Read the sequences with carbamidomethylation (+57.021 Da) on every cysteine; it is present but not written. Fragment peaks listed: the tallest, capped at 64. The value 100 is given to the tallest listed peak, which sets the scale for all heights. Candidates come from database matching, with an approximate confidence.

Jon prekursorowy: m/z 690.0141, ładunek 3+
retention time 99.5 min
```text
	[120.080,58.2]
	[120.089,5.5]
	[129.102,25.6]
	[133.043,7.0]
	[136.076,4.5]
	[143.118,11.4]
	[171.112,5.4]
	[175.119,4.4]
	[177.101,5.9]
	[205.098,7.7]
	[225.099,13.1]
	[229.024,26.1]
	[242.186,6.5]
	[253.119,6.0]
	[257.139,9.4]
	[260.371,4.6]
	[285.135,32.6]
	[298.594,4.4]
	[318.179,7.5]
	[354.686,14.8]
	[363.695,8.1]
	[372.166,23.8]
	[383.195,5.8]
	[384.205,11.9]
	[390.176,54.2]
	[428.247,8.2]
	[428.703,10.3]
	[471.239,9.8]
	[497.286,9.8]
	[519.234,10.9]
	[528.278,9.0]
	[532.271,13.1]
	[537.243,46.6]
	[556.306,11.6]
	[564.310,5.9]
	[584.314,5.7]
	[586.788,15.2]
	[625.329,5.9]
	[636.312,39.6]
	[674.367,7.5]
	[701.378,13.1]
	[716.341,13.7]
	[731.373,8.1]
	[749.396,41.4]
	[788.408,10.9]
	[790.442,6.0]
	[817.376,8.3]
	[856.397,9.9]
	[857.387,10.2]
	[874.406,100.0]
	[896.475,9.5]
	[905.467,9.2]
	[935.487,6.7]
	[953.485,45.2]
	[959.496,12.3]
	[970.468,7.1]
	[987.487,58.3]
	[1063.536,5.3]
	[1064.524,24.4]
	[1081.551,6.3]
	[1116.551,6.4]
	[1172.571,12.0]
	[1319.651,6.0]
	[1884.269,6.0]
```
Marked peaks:
- imm. F, 120.080
- imm. C(cam), 133.043
- internal-GL-CO, 143.118
- internal-GL, 171.112
- internal-GF-CO, 177.101
- internal-GF, 205.098
- internal-HS, 225.099
- b2, 242.186
- y2, 253.119
- internal-FH-CO, 257.139
- internal-FH, 285.135
- internal-GFL, 318.179
- y3-H2O, 372.166
- internal-VFH, 384.205
- y3, 390.176
- b4, 428.247
- b8-H2O^2+, 428.703
- internal-LVFH, 497.286
- y4-H2O, 519.234
- y9-H2O^2+, 532.271
- y4, 537.243
- b5, 556.306
- b11^2+, 586.788
- y5, 636.312
- b6, 716.341
- y6, 749.396
- b7, 817.376
- b8-H2O, 856.397
- b8-NH3, 857.387
- b8, 874.406
- y7, 896.475
- y8, 953.485
- a9, 959.496
- y17^2+, 970.468
- b9, 987.487
- y9-H2O, 1063.536
- y9-NH3, 1064.524
- y9, 1081.551
- b11, 1172.571
- b12, 1319.651
Sequence: KLADQCTGLQGFLVFHSF (prob. 99%)
Modifications: only the fixed ones
Molecular formula: C95H142N24O26S
Monoisotopic mass: 2067.0248 Da
Precursor mass error: -2.1 ppm
Matched intensity: 79%

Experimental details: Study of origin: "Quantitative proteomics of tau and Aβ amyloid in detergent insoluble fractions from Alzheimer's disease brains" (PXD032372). The sample analysed here came from Homo sapiens. Experimental condition: material: frontal cortex; clinical group: Alzheimer's disease. The proteins underwent trypsin digestion. The spectra come from Orbitrap Eclipse, and fragmentation was by HCD.